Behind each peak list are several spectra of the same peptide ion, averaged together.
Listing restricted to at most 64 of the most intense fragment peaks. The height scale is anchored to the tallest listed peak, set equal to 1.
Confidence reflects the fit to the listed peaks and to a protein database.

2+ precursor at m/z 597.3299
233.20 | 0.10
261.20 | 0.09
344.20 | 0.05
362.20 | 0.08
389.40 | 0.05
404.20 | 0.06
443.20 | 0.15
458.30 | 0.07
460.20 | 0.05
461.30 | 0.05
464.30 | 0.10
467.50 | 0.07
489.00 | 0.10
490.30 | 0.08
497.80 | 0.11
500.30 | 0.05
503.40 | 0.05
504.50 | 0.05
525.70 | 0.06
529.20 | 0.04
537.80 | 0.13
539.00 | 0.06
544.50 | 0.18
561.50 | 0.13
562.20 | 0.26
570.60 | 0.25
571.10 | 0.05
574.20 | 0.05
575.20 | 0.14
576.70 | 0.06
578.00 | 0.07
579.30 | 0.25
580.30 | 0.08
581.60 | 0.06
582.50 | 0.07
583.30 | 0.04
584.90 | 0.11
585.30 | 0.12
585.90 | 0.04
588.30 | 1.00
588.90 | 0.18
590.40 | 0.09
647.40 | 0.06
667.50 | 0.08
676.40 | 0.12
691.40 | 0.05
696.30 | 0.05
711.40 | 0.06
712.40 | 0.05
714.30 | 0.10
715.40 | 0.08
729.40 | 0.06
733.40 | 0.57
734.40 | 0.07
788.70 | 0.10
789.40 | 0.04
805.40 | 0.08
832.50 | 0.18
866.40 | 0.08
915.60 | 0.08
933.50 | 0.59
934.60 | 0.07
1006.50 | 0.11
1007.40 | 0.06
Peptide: FITVGTDATLR (99%)
Elemental formula: C53H88N14O17
Monoisotopic mass: 1192.6452 Da
Explained intensity: 48%
Fragment assignments: 389.40 y3+ +TLR, 460.20 y4+ +A, 575.20 y5+ +D, 676.40 y6+ +T, 733.40 y7+ +G, 832.50 y8+ +V, 933.50 y9+ +T, 261.20 b2+ +FI, 362.20 b3+ +T, 461.30 b4+ +V, 734.40 b7+ +GTD, 805.40 b8+ +A, 915.60 y9-H2O+, 344.20 b3-H2O+, 500.30 b5-H2O+, 233.20 a2+, 490.30 a5+, 443.20 b4-H2O+ or y4-NH3+, 588.30 parent-H2O++, 934.60 y9+ isotope

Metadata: Sample: Schizosaccharomyces pombe. Which fragmentation method? CID. Fragment masses are of low resolution, good to about 0.5 m/z.